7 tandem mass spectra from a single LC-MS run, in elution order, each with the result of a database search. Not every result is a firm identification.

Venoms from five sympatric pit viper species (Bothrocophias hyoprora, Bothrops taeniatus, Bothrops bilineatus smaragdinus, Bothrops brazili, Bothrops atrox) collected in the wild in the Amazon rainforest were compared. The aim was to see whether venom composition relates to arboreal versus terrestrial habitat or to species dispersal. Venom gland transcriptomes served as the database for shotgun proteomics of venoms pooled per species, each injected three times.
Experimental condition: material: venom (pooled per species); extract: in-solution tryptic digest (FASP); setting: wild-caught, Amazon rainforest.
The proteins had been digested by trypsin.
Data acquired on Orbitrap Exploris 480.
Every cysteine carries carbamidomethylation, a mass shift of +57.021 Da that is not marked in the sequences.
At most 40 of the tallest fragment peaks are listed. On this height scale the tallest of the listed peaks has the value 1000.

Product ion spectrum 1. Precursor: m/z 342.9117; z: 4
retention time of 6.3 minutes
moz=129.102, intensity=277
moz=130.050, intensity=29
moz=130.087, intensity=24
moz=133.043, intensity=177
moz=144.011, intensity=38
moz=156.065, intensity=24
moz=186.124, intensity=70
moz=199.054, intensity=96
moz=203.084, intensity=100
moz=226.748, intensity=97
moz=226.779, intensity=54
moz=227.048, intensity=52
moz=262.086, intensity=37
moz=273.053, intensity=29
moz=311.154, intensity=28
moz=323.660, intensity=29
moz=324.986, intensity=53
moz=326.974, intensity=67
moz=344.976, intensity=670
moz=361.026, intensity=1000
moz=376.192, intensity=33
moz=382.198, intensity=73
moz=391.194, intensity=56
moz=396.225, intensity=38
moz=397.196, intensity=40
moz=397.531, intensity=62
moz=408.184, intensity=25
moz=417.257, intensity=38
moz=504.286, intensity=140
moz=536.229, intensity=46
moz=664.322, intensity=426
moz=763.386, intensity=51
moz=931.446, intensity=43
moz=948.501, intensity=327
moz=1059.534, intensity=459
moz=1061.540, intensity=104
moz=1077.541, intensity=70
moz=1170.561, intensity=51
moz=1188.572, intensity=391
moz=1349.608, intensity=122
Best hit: CEEGKVCSNRK as its M+2 isotope (confident, 99%)
Share of listed intensity explained: 47%
Peaks accounted for:
moz=129.102, intensity=277, ion=y1-H2O
moz=130.050, intensity=29, ion=unknown
moz=130.087, intensity=24, ion=y1-NH3
moz=133.043, intensity=177, ion=a1
moz=144.011, intensity=38, ion=unknown
moz=156.065, intensity=24, ion=unknown
moz=186.124, intensity=70, ion=internal GK
moz=199.054, intensity=96, ion=unknown
moz=203.084, intensity=100, ion=unknown
moz=226.748, intensity=97, ion=unknown
moz=226.779, intensity=54, ion=unknown
moz=227.048, intensity=52, ion=unknown
moz=262.086, intensity=37, ion=a2
moz=273.053, intensity=29, ion=unknown
moz=311.154, intensity=28, ion=unknown
moz=323.660, intensity=29, ion=y5-H2O++
moz=324.986, intensity=53, ion=unknown
moz=326.974, intensity=67, ion=unknown
moz=344.976, intensity=670, ion=unknown
moz=361.026, intensity=1000, ion=unknown
moz=376.192, intensity=33, ion=unknown
moz=382.198, intensity=73, ion=y6++
moz=391.194, intensity=56, ion=unknown
moz=396.225, intensity=38, ion=unknown
moz=397.196, intensity=40, ion=unknown
moz=397.531, intensity=62, ion=unknown
moz=408.184, intensity=25, ion=unknown
moz=417.257, intensity=38, ion=y3
moz=504.286, intensity=140, ion=y4
moz=536.229, intensity=46, ion=unknown
moz=664.322, intensity=426, ion=y5
moz=763.386, intensity=51, ion=y6
moz=931.446, intensity=43, ion=unknown
moz=948.501, intensity=327, ion=y8
moz=1059.534, intensity=459, ion=y9-H2O
moz=1061.540, intensity=104, ion=unknown
moz=1077.541, intensity=70, ion=y9
moz=1170.561, intensity=51, ion=unknown
moz=1188.572, intensity=391, ion=y10-H2O
moz=1349.608, intensity=122, ion=unknown

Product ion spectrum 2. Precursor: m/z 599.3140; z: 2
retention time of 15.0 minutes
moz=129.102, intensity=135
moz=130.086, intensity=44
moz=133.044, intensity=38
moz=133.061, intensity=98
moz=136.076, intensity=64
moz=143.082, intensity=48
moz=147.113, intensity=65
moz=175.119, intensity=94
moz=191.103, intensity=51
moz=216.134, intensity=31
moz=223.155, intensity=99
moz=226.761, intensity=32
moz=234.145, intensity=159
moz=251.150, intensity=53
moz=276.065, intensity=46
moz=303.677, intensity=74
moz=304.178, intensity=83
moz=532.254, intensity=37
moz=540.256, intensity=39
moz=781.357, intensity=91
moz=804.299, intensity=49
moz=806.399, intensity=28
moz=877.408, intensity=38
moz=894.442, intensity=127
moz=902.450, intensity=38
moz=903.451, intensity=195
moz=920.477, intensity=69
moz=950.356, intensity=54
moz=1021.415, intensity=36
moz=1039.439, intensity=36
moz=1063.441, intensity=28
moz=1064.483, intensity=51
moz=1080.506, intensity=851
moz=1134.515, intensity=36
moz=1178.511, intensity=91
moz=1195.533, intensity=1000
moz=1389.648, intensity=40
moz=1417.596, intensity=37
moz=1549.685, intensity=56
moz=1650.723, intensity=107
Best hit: KSHDNAQLLTA (probable, 85%)
Share of listed intensity explained: 8%
Peaks accounted for:
moz=129.102, intensity=135, ion=unknown
moz=130.086, intensity=44, ion=unknown
moz=133.044, intensity=38, ion=unknown
moz=133.061, intensity=98, ion=unknown
moz=136.076, intensity=64, ion=unknown
moz=143.082, intensity=48, ion=unknown
moz=147.113, intensity=65, ion=unknown
moz=175.119, intensity=94, ion=unknown
moz=191.103, intensity=51, ion=y2
moz=216.134, intensity=31, ion=b2
moz=223.155, intensity=99, ion=unknown
moz=226.761, intensity=32, ion=unknown
moz=234.145, intensity=159, ion=unknown
moz=251.150, intensity=53, ion=unknown
moz=276.065, intensity=46, ion=unknown
moz=303.677, intensity=74, ion=unknown
moz=304.178, intensity=83, ion=unknown
moz=532.254, intensity=37, ion=unknown
moz=540.256, intensity=39, ion=unknown
moz=781.357, intensity=91, ion=b7
moz=804.299, intensity=49, ion=unknown
moz=806.399, intensity=28, ion=unknown
moz=877.408, intensity=38, ion=b8-NH3
moz=894.442, intensity=127, ion=b8
moz=902.450, intensity=38, ion=unknown
moz=903.451, intensity=195, ion=unknown
moz=920.477, intensity=69, ion=unknown
moz=950.356, intensity=54, ion=unknown
moz=1021.415, intensity=36, ion=unknown
moz=1039.439, intensity=36, ion=unknown
moz=1063.441, intensity=28, ion=unknown
moz=1064.483, intensity=51, ion=unknown
moz=1080.506, intensity=851, ion=unknown
moz=1134.515, intensity=36, ion=unknown
moz=1178.511, intensity=91, ion=unknown
moz=1195.533, intensity=1000, ion=unknown
moz=1389.648, intensity=40, ion=unknown
moz=1417.596, intensity=37, ion=unknown
moz=1549.685, intensity=56, ion=unknown
moz=1650.723, intensity=107, ion=unknown

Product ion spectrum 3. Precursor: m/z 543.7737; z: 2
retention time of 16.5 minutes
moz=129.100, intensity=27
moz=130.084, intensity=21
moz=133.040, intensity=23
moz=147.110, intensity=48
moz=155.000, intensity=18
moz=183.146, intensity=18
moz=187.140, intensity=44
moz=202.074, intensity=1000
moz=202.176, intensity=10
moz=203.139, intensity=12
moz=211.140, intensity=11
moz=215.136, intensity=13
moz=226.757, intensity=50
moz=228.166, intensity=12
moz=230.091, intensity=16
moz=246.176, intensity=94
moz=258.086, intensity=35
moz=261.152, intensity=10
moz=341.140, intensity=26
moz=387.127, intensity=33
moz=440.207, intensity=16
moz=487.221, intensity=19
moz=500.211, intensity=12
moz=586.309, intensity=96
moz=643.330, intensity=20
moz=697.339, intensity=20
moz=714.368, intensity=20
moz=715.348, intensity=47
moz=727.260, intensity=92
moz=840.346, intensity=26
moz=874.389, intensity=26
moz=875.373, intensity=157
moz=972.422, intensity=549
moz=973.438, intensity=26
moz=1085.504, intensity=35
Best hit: IPCEPQDVK as its M+1 isotope (probable, 90%)
Share of listed intensity explained: 45%
Peaks accounted for:
moz=129.100, intensity=27, ion=y1-H2O
moz=130.084, intensity=21, ion=y1-NH3
moz=133.040, intensity=23, ion=imm. C(cam)
moz=147.110, intensity=48, ion=y1
moz=155.000, intensity=18, ion=unknown
moz=183.146, intensity=18, ion=a2
moz=187.140, intensity=44, ion=unknown
moz=202.074, intensity=1000, ion=unknown
moz=202.176, intensity=10, ion=unknown
moz=203.139, intensity=12, ion=unknown
moz=211.140, intensity=11, ion=b2
moz=215.136, intensity=13, ion=unknown
moz=226.757, intensity=50, ion=unknown
moz=228.166, intensity=12, ion=y2-H2O
moz=230.091, intensity=16, ion=unknown
moz=246.176, intensity=94, ion=y2
moz=258.086, intensity=35, ion=unknown
moz=261.152, intensity=10, ion=unknown
moz=341.140, intensity=26, ion=unknown
moz=387.127, intensity=33, ion=unknown
moz=440.207, intensity=16, ion=unknown
moz=487.221, intensity=19, ion=unknown
moz=500.211, intensity=12, ion=b4
moz=586.309, intensity=96, ion=y5
moz=643.330, intensity=20, ion=unknown
moz=697.339, intensity=20, ion=y6-H2O
moz=714.368, intensity=20, ion=unknown
moz=715.348, intensity=47, ion=y6
moz=727.260, intensity=92, ion=unknown
moz=840.346, intensity=26, ion=b7
moz=874.389, intensity=26, ion=unknown
moz=875.373, intensity=157, ion=y7
moz=972.422, intensity=549, ion=y8
moz=973.438, intensity=26, ion=unknown
moz=1085.504, intensity=35, ion=parent

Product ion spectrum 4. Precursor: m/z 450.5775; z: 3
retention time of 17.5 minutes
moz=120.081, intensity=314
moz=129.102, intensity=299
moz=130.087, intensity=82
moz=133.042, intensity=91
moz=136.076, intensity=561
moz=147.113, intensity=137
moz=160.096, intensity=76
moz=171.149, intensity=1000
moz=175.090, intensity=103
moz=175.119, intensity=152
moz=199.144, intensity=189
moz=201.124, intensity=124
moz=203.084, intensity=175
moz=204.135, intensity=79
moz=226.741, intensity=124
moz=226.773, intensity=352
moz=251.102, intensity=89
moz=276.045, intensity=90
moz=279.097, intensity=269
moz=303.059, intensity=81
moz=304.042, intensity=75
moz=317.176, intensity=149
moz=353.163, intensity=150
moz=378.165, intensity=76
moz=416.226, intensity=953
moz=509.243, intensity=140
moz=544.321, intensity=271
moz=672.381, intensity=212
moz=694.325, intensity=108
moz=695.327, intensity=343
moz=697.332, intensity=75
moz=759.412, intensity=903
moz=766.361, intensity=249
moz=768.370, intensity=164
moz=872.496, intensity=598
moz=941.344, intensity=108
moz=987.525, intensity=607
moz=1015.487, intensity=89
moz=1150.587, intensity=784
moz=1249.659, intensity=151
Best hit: VVYDLSQKPGSR as its M+1 isotope (confident, 99%)
Share of listed intensity explained: 66%
Peaks accounted for:
moz=120.081, intensity=314, ion=unknown
moz=129.102, intensity=299, ion=unknown
moz=130.087, intensity=82, ion=unknown
moz=133.042, intensity=91, ion=unknown
moz=136.076, intensity=561, ion=imm. Y
moz=147.113, intensity=137, ion=unknown
moz=160.096, intensity=76, ion=unknown
moz=171.149, intensity=1000, ion=a2
moz=175.090, intensity=103, ion=unknown
moz=175.119, intensity=152, ion=y1
moz=199.144, intensity=189, ion=b2
moz=201.124, intensity=124, ion=internal LS
moz=203.084, intensity=175, ion=unknown
moz=204.135, intensity=79, ion=unknown
moz=226.741, intensity=124, ion=unknown
moz=226.773, intensity=352, ion=unknown
moz=251.102, intensity=89, ion=internal YD-CO
moz=276.045, intensity=90, ion=unknown
moz=279.097, intensity=269, ion=internal YD
moz=303.059, intensity=81, ion=unknown
moz=304.042, intensity=75, ion=unknown
moz=317.176, intensity=149, ion=unknown
moz=353.163, intensity=150, ion=unknown
moz=378.165, intensity=76, ion=internal VYD
moz=416.226, intensity=953, ion=y4
moz=509.243, intensity=140, ion=unknown
moz=544.321, intensity=271, ion=y5
moz=672.381, intensity=212, ion=y6
moz=694.325, intensity=108, ion=unknown
moz=695.327, intensity=343, ion=unknown
moz=697.332, intensity=75, ion=unknown
moz=759.412, intensity=903, ion=y7
moz=766.361, intensity=249, ion=unknown
moz=768.370, intensity=164, ion=unknown
moz=872.496, intensity=598, ion=y8
moz=941.344, intensity=108, ion=unknown
moz=987.525, intensity=607, ion=y9
moz=1015.487, intensity=89, ion=unknown
moz=1150.587, intensity=784, ion=y10
moz=1249.659, intensity=151, ion=y11

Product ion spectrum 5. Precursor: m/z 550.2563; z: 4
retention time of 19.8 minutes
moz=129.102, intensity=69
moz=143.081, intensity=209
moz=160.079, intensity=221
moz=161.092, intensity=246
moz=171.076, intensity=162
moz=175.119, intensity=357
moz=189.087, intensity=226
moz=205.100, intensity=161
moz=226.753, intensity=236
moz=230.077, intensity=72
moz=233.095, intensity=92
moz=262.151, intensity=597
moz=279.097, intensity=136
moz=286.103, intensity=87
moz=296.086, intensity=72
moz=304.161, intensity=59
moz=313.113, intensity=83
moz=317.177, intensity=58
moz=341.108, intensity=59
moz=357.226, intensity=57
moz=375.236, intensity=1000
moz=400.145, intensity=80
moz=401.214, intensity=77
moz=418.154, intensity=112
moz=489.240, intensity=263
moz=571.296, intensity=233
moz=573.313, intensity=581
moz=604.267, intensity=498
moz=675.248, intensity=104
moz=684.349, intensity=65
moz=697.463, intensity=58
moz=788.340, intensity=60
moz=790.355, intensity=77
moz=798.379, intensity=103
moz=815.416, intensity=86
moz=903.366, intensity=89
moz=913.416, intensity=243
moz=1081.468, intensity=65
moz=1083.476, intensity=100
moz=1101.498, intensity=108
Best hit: ASNMLKM(ox)EWYPEAAANAER (unlikely, 15%); else ASNM(ox)LKMEWYPEAAANAER (unlikely, 15%)
The fragments leave the site open.
Peaks accounted for (best match):
moz=129.102, intensity=69, ion=unknown
moz=143.081, intensity=209, ion=unknown
moz=160.079, intensity=221, ion=unknown
moz=161.092, intensity=246, ion=unknown
moz=171.076, intensity=162, ion=unknown
moz=175.119, intensity=357, ion=y1
moz=189.087, intensity=226, ion=unknown
moz=205.100, intensity=161, ion=unknown
moz=226.753, intensity=236, ion=unknown
moz=230.077, intensity=72, ion=unknown
moz=233.095, intensity=92, ion=unknown
moz=262.151, intensity=597, ion=unknown
moz=279.097, intensity=136, ion=unknown
moz=286.103, intensity=87, ion=unknown
moz=296.086, intensity=72, ion=unknown
moz=304.161, intensity=59, ion=y2
moz=313.113, intensity=83, ion=unknown
moz=317.177, intensity=58, ion=unknown
moz=341.108, intensity=59, ion=unknown
moz=357.226, intensity=57, ion=unknown
moz=375.236, intensity=1000, ion=unknown
moz=400.145, intensity=80, ion=unknown
moz=401.214, intensity=77, ion=unknown
moz=418.154, intensity=112, ion=unknown
moz=489.240, intensity=263, ion=y4
moz=571.296, intensity=233, ion=unknown
moz=573.313, intensity=581, ion=unknown
moz=604.267, intensity=498, ion=unknown
moz=675.248, intensity=104, ion=unknown
moz=684.349, intensity=65, ion=y7-H2O
moz=697.463, intensity=58, ion=unknown
moz=788.340, intensity=60, ion=unknown
moz=790.355, intensity=77, ion=unknown
moz=798.379, intensity=103, ion=unknown
moz=815.416, intensity=86, ion=unknown
moz=903.366, intensity=89, ion=unknown
moz=913.416, intensity=243, ion=unknown
moz=1081.468, intensity=65, ion=unknown
moz=1083.476, intensity=100, ion=unknown
moz=1101.498, intensity=108, ion=unknown

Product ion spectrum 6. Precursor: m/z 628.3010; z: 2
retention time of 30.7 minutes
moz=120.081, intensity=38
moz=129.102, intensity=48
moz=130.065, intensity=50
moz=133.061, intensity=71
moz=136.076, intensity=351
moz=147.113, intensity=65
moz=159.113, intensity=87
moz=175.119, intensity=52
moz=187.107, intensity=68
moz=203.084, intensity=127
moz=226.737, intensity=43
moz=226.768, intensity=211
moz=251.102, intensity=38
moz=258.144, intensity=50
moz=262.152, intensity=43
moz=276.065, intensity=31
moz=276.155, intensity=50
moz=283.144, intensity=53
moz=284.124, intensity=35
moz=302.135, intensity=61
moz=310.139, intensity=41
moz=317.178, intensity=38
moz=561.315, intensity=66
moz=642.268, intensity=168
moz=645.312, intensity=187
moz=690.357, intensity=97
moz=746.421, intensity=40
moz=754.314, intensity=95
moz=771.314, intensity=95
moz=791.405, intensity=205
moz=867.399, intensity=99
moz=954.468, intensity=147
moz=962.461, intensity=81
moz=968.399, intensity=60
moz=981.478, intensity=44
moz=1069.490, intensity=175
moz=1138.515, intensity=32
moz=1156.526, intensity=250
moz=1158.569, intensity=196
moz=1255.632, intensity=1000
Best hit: VSDYTEWIRS (confident, 99%)
Share of listed intensity explained: 34%
Peaks accounted for:
moz=120.081, intensity=38, ion=unknown
moz=129.102, intensity=48, ion=unknown
moz=130.065, intensity=50, ion=unknown
moz=133.061, intensity=71, ion=unknown
moz=136.076, intensity=351, ion=imm. Y
moz=147.113, intensity=65, ion=unknown
moz=159.113, intensity=87, ion=a2
moz=175.119, intensity=52, ion=unknown
moz=187.107, intensity=68, ion=b2
moz=203.084, intensity=127, ion=unknown
moz=226.737, intensity=43, ion=unknown
moz=226.768, intensity=211, ion=unknown
moz=251.102, intensity=38, ion=unknown
moz=258.144, intensity=50, ion=unknown
moz=262.152, intensity=43, ion=y2
moz=276.065, intensity=31, ion=unknown
moz=276.155, intensity=50, ion=unknown
moz=283.144, intensity=53, ion=unknown
moz=284.124, intensity=35, ion=b3-H2O
moz=302.135, intensity=61, ion=b3
moz=310.139, intensity=41, ion=unknown
moz=317.178, intensity=38, ion=unknown
moz=561.315, intensity=66, ion=y4
moz=642.268, intensity=168, ion=unknown
moz=645.312, intensity=187, ion=unknown
moz=690.357, intensity=97, ion=y5
moz=746.421, intensity=40, ion=unknown
moz=754.314, intensity=95, ion=unknown
moz=771.314, intensity=95, ion=unknown
moz=791.405, intensity=205, ion=y6
moz=867.399, intensity=99, ion=unknown
moz=954.468, intensity=147, ion=y7
moz=962.461, intensity=81, ion=unknown
moz=968.399, intensity=60, ion=unknown
moz=981.478, intensity=44, ion=unknown
moz=1069.490, intensity=175, ion=y8
moz=1138.515, intensity=32, ion=y9-H2O
moz=1156.526, intensity=250, ion=y9
moz=1158.569, intensity=196, ion=unknown
moz=1255.632, intensity=1000, ion=unknown

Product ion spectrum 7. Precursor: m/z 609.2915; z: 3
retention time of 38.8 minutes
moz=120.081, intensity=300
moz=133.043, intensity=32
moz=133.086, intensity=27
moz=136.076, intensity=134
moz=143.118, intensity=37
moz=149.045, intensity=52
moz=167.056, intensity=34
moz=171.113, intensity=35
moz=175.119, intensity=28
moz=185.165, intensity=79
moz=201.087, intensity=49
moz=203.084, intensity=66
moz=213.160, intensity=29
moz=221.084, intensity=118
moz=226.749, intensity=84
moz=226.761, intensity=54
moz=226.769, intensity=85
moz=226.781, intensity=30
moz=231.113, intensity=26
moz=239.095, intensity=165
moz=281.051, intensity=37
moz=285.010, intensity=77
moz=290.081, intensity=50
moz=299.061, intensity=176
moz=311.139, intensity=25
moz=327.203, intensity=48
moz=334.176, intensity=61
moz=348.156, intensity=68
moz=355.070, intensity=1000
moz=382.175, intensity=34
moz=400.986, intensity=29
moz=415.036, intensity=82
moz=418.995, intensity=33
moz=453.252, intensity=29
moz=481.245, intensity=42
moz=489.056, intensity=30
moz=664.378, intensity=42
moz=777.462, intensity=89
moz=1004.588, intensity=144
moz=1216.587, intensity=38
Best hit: VTLSADDTLESFGEWR (unlikely, 35%)
Peaks accounted for:
moz=120.081, intensity=300, ion=imm. F
moz=133.043, intensity=32, ion=unknown
moz=133.086, intensity=27, ion=unknown
moz=136.076, intensity=134, ion=unknown
moz=143.118, intensity=37, ion=unknown
moz=149.045, intensity=52, ion=unknown
moz=167.056, intensity=34, ion=unknown
moz=171.113, intensity=35, ion=unknown
moz=175.119, intensity=28, ion=y1
moz=185.165, intensity=79, ion=unknown
moz=201.087, intensity=49, ion=unknown
moz=203.084, intensity=66, ion=unknown
moz=213.160, intensity=29, ion=unknown
moz=221.084, intensity=118, ion=unknown
moz=226.749, intensity=84, ion=unknown
moz=226.761, intensity=54, ion=unknown
moz=226.769, intensity=85, ion=unknown
moz=226.781, intensity=30, ion=unknown
moz=231.113, intensity=26, ion=unknown
moz=239.095, intensity=165, ion=unknown
moz=281.051, intensity=37, ion=unknown
moz=285.010, intensity=77, ion=unknown
moz=290.081, intensity=50, ion=unknown
moz=299.061, intensity=176, ion=unknown
moz=311.139, intensity=25, ion=unknown
moz=327.203, intensity=48, ion=unknown
moz=334.176, intensity=61, ion=unknown
moz=348.156, intensity=68, ion=unknown
moz=355.070, intensity=1000, ion=unknown
moz=382.175, intensity=34, ion=y6-H2O++
moz=400.986, intensity=29, ion=unknown
moz=415.036, intensity=82, ion=unknown
moz=418.995, intensity=33, ion=unknown
moz=453.252, intensity=29, ion=unknown
moz=481.245, intensity=42, ion=unknown
moz=489.056, intensity=30, ion=unknown
moz=664.378, intensity=42, ion=unknown
moz=777.462, intensity=89, ion=unknown
moz=1004.588, intensity=144, ion=unknown
moz=1216.587, intensity=38, ion=unknown